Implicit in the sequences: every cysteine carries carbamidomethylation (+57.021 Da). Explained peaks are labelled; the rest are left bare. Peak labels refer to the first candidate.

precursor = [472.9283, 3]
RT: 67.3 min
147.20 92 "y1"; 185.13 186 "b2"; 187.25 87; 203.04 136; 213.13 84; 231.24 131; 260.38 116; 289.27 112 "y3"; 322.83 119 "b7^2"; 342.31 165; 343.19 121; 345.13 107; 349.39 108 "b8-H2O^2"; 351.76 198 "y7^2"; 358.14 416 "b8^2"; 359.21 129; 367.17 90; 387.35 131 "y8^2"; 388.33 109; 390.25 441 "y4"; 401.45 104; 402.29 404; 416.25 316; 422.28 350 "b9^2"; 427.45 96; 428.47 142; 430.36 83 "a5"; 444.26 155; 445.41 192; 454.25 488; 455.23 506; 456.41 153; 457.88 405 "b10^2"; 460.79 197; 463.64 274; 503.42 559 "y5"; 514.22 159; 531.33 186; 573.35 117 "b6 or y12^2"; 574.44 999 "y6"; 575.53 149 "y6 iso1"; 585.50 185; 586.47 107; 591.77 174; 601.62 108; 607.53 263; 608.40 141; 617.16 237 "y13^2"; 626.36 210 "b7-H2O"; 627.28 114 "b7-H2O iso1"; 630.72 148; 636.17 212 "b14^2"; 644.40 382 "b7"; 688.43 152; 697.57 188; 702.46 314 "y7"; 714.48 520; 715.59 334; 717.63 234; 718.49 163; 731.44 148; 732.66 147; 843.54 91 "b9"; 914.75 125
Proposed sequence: IASVSDAAQALTAAK (very high, 99%)
Modifications: none
Chemical formula: C60H105N17O22
Share of listed intensity explained: 44%
Backbone bonds with an ion: 8 of 14
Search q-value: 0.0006
From protein: Protease DO family protein (MXAN_0934, Q1DDS8)
Location: 459-473
Taxon: Myxococcus xanthus
Residues whose order the peaks leave open: I1-A2, S3-A7

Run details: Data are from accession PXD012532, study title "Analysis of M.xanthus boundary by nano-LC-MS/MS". Material from Myxococcus xanthus DK 1622 was analysed. Sample conditions: strain: DK1622; material: colony cells from interaction zone; medium: CTT agar (1.5%); pairing: wild type with wild type (non-boundary); genotype: wild type. enzyme=trypsin. The fragmentation method was CID, and the measurements were made on LTQ Orbitrap Velos. Fragment masses are of low resolution, good to about 0.5 m/z.